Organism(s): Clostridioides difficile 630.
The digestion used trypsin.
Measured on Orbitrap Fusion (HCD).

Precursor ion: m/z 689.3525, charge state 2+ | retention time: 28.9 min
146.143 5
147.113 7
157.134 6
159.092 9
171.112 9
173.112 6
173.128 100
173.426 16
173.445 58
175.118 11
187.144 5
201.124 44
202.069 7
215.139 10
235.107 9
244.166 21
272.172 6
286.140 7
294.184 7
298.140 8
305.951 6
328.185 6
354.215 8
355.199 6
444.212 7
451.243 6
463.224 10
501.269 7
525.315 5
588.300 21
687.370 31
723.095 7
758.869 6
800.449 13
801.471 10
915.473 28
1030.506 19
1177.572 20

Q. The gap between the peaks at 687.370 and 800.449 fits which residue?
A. With a residue mass of 113.084, leucine or isoleucine (L/I) matches the gap of 113.079.

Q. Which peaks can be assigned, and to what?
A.
- 147.113: y1
- 244.166: y2
- 501.269: y4
- 588.300: y5
- 687.370: y6
- 800.449: y7
- 915.473: y8
- 1030.506: y9
- 1177.572: y10
- 201.124: b2
- 463.224: b4
- 354.215: y3-H2O
- 355.199: y3-NH3
- 173.128: a2
- 328.185: internal N[+0.9840]LV
- 444.212: internal VSEQ

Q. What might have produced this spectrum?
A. TVFDN[+0.9840]LVSEQPK, high

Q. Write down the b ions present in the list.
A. b2 and b4.

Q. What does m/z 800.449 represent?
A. The peak at m/z 800.449 comes from y7, that is, the last 7 residues (LVSEQPK), charge 1+.